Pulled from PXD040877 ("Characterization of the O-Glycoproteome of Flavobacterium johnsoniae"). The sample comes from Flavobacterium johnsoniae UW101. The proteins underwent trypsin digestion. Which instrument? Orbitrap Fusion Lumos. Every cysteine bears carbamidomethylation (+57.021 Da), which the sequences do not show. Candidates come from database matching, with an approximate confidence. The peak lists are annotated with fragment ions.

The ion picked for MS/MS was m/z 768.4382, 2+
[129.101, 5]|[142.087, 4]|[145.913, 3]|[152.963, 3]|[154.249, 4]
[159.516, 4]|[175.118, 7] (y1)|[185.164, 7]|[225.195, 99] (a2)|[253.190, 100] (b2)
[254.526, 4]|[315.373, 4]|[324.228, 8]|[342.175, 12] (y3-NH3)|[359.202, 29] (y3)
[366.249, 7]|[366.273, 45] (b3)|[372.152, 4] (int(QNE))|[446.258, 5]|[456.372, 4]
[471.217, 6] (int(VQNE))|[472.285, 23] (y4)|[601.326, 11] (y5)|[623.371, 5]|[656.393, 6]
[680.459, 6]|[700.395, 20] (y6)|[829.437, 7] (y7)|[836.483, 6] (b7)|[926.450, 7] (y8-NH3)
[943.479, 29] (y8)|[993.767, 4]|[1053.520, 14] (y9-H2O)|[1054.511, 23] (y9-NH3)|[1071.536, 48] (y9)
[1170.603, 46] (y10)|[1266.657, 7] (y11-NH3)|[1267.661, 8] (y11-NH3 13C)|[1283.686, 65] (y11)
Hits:
1. (+26.02)-IILVQNEVELPSR (85%)
2. another sequence or form (15%)
Calculated monoisotopic mass: 1534.8719 Da | Share of listed intensity explained: 88% | Bond coverage: 10 of 12 | Protein: Bifunctional purine biosynthesis protein PurH (purH, A5FJX9)